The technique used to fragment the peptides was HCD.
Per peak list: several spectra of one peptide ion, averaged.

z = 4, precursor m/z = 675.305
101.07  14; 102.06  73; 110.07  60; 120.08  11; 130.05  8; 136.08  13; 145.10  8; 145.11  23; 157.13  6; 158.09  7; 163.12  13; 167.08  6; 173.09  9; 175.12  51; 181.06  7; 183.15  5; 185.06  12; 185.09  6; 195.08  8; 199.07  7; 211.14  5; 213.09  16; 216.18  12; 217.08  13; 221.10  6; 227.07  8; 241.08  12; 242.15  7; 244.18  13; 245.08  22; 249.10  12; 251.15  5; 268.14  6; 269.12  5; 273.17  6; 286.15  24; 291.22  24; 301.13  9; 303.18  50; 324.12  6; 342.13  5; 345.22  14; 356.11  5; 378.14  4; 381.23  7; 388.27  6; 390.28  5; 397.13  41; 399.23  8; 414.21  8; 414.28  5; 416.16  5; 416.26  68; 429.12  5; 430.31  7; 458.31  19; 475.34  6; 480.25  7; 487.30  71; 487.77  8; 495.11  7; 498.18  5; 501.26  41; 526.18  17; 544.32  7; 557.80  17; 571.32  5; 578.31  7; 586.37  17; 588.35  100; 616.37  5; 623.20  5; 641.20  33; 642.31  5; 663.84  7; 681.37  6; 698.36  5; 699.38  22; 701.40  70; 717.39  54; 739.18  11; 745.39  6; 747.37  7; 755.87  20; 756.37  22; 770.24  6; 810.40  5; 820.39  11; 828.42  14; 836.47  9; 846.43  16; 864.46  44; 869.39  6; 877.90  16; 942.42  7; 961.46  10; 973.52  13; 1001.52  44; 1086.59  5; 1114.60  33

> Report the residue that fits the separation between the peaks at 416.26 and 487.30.
Gap of 71.04 observed, consistent with residue mass 71.04 for alanine (A).

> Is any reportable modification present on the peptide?
Yes, this peptide carries an iTRAQ 4-plex tag on the N-terminus and phosphorylation on S11.

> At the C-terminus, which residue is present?
Residue: arginine (R).

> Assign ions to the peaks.
101.07  Imm-Q
102.06  Imm-E
110.07  Imm-H
136.08  Imm-Y
145.10  int TA-CO
145.11  tag ion
158.09  y1-NH3
173.09  int TA
175.12  y1
183.15  int LP-CO
185.09  int PD-CO
211.14  int LP
213.09  int PD
216.18  a1
217.08  int DE-CO
227.07  int DE-H2O
242.15  int LQ
244.18  b1
245.08  int DE
251.15  int HL
286.15  y2-NH3
301.13  int YH
303.18  y2
345.22  b2
399.23  y3-NH3
414.21  int YHL
416.16  int DYH
416.26  y3
430.31  a3
458.31  b3
487.30  y4
495.11  int PDS[Phospho]D
501.26  b7²⁺
557.80  b8²⁺
571.32  y5-NH3
586.37  b4
588.35  y5
663.84  b10²⁺
698.36  b11-H3PO4²⁺
699.38  y6-H2O
701.40  b5
717.39  y6
739.18  int PDS[Phospho]DED
755.87  b12-H3PO4²⁺
756.37  b12-H3PO4²⁺+i
820.39  b13-H3PO4²⁺
828.42  y7-H2O
836.47  a6
846.43  y7
864.46  b6
877.90  b14-H3PO4²⁺
942.42  b15-H3PO4²⁺
961.46  y8
973.52  a7
1001.52  b7
1086.59  a8
1114.60  b8

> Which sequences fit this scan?
- [iTRAQ4plex]-VTLQDYHLPDS[Phospho]DEDEETAIQR (99%)